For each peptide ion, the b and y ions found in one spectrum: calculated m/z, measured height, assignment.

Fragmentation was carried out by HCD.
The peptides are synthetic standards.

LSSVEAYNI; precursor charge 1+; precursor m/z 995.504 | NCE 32
picco 201.123: 0.727 (b2); picco 246.145: 1.000 (y2);
picco 288.155: 0.473 (b3); picco 409.208: 0.164 (y3);
picco 480.245: 0.291 (y4); picco 516.266: 0.418 (b5);
picco 587.304: 0.418 (b6); picco 609.288: 0.127 (y5);
picco 750.367: 0.146 (b7)

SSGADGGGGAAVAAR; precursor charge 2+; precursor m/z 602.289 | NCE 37
picco 175.071: 0.150 (b2); picco 175.119: 0.160 (y1);
picco 232.093: 0.360 (b3); picco 246.156: 0.070 (y2);
picco 303.130: 0.080 (b4); picco 317.193: 0.210 (y3);
picco 416.262: 0.150 (y4); picco 418.157: 0.040 (b5);
picco 487.299: 0.240 (y5); picco 558.336: 0.130 (y6);
picco 615.357: 0.240 (y7); picco 672.379: 0.400 (y8);
picco 729.400: 0.450 (y9); picco 786.422: 1.000 (y10);
picco 901.449: 0.720 (y11); picco 972.486: 0.090 (y12);
picco 1029.507: 0.110 (y13)

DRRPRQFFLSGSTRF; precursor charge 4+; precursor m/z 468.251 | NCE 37
picco 166.086: 0.110 (y1); picco 214.622: 0.040 (b3++);
picco 255.637: 0.010 (y4++); picco 270.488: 0.230 (b6+++);
picco 272.135: 0.010 (b2); picco 319.511: 0.400 (b7+++);
picco 322.187: 0.050 (y2); picco 341.199: 0.060 (b5++);
picco 368.533: 0.400 (b8+++); picco 405.228: 0.040 (b6++);
picco 406.228: 0.130 (b9+++); picco 423.235: 0.160 (y3);
picco 428.236: 0.010 (b3); picco 435.239: 0.080 (b10+++);
picco 449.239: 0.020 (y11+++); picco 454.246: 0.020 (b11+++);
picco 457.740: 0.060 (y8++); picco 478.762: 0.230 (b7++);
picco 510.267: 0.220 (y4); picco 531.274: 0.060 (y9++);
picco 552.297: 0.310 (b8++); picco 567.289: 0.600 (y5);
picco 608.839: 0.040 (b9++); picco 654.321: 1.000 (y6);
picco 680.865: 0.020 (b11++); picco 721.881: 0.020 (y12++);
picco 767.405: 0.130 (y7); picco 914.473: 0.010 (y8)

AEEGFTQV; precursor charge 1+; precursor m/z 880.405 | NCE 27
picco 201.087: 0.310 (b2); picco 246.145: 0.400 (y2);
picco 330.130: 0.160 (b3); picco 347.193: 1.000 (y3);
picco 387.151: 0.350 (b4); picco 494.261: 0.160 (y4);
picco 534.219: 0.670 (b5); picco 551.282: 0.130 (y5);
picco 635.267: 0.730 (b6); picco 680.325: 0.300 (y6);
picco 763.326: 0.530 (b7); picco 809.368: 0.020 (y7)

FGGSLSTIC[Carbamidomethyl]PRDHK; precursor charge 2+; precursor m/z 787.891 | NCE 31
picco 147.113: 0.130 (y1); picco 205.097: 0.140 (b2);
picco 262.119: 0.130 (b3); picco 284.172: 0.550 (y2);
picco 349.151: 0.210 (b4); picco 399.199: 0.080 (y3);
picco 462.235: 0.080 (b5); picco 549.267: 0.060 (b6);
picco 555.300: 0.050 (y4); picco 557.277: 0.100 (y9++);
picco 613.819: 0.100 (y10++); picco 650.314: 0.060 (b7);
picco 652.353: 0.490 (y5); picco 657.335: 0.070 (y11++);
picco 685.846: 0.110 (y12++); picco 714.357: 0.150 (y13++);
picco 714.838: 0.160 (b13++); picco 812.383: 0.710 (y6);
picco 925.467: 0.370 (y7); picco 1026.515: 0.490 (y8);
picco 1113.547: 1.000 (y9); picco 1176.583: 0.040 (b11);
picco 1226.631: 0.200 (y10); picco 1291.610: 0.420 (b12);
picco 1313.663: 0.050 (y11); picco 1428.669: 0.070 (b13)

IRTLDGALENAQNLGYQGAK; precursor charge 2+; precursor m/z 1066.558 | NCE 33
picco 147.113: 0.103 (y1); picco 218.150: 0.069 (y2);
picco 270.192: 0.034 (b2); picco 275.171: 0.379 (y3);
picco 403.230: 0.207 (y4); picco 484.324: 0.034 (b4);
picco 566.293: 0.138 (y5); picco 577.812: 0.069 (b11++);
picco 599.351: 1.000 (b5); picco 623.315: 0.379 (y6);
picco 698.863: 0.103 (b13++); picco 727.410: 0.103 (b7);
picco 736.399: 0.172 (y7); picco 755.405: 0.069 (b14++);
picco 840.494: 0.138 (b8); picco 850.442: 0.172 (y8);
picco 957.987: 0.034 (b18++); picco 969.536: 0.207 (b9);
picco 978.500: 0.069 (y9); picco 1049.537: 0.138 (y10);
picco 1083.579: 0.138 (b10); picco 1154.616: 0.103 (b11);
picco 1163.580: 0.069 (y11); picco 1282.675: 0.172 (b12);
picco 1292.623: 0.069 (y12); picco 1396.718: 0.138 (b13);
picco 1509.802: 0.103 (b14); picco 1533.766: 0.172 (y15);
picco 1566.823: 0.069 (b15); picco 1729.887: 0.034 (b16)

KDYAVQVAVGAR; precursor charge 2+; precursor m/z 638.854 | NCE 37
picco 175.119: 0.270 (y1); picco 244.129: 0.400 (b2);
picco 246.156: 0.030 (y2); picco 303.178: 0.160 (y3);
picco 402.246: 0.140 (y4); picco 407.193: 0.150 (b3);
picco 438.235: 0.030 (b8++); picco 473.283: 0.440 (y5);
picco 478.230: 0.140 (b4); picco 572.352: 0.490 (y6);
picco 577.298: 0.080 (b5); picco 700.410: 1.000 (y7);
picco 705.357: 0.040 (b6); picco 799.478: 0.850 (y8);
picco 804.425: 0.020 (b7); picco 870.516: 0.700 (y9);
picco 875.462: 0.010 (b8); picco 1033.579: 0.680 (y10);
picco 1148.606: 0.660 (y11)

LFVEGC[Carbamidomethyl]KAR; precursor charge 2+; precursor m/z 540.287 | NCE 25
picco 175.119: 0.060 (y1); picco 246.156: 0.050 (y2);
picco 261.160: 0.810 (b2); picco 296.155: 0.020 (y5++);
picco 360.228: 0.160 (b3); picco 360.677: 0.100 (y6++);
picco 374.251: 0.030 (y3); picco 410.211: 0.990 (y7++);
picco 483.745: 0.720 (y8++); picco 489.271: 0.070 (b4);
picco 534.282: 0.070 (y4); picco 591.303: 0.560 (y5);
picco 720.346: 0.770 (y6); picco 819.414: 1.000 (y7);
picco 834.418: 0.010 (b7); picco 905.455: 0.030 (b8);
picco 966.483: 0.080 (y8)

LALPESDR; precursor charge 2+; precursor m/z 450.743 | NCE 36
picco 175.119: 0.300 (y1); picco 185.128: 0.500 (b2);
picco 290.146: 0.020 (y2); picco 302.140: 0.390 (y5++);
picco 358.682: 0.010 (y6++); picco 377.178: 0.230 (y3);
picco 506.221: 0.210 (y4); picco 603.273: 1.000 (y5);
picco 716.357: 0.150 (y6); picco 787.394: 0.110 (y7)

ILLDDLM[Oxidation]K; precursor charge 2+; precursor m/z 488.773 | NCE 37
picco 147.113: 0.188 (y1); picco 227.175: 0.855 (b2);
picco 294.148: 1.000 (y2); picco 407.232: 0.391 (y3);
picco 522.259: 0.348 (y4); picco 570.313: 0.058 (b5);
picco 637.286: 0.420 (y5); picco 750.370: 0.623 (y6);
picco 863.454: 0.174 (y7)

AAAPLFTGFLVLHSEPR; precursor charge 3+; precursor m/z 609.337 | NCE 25
picco 143.081: 0.778 (b2); picco 214.119: 0.481 (b3);
picco 272.172: 0.407 (y2); picco 311.171: 0.037 (b4);
picco 313.156: 0.074 (y5++); picco 369.698: 0.037 (y6++);
picco 424.255: 0.037 (b5); picco 488.246: 0.111 (y4);
picco 577.819: 0.222 (y10++); picco 625.305: 0.148 (y5);
picco 628.343: 0.333 (y11++); picco 701.878: 0.703 (y12++);
picco 738.389: 0.074 (y6); picco 758.420: 0.259 (y13++);
picco 806.946: 1.000 (y14++); picco 837.458: 0.037 (y7);
picco 842.464: 0.185 (y15++)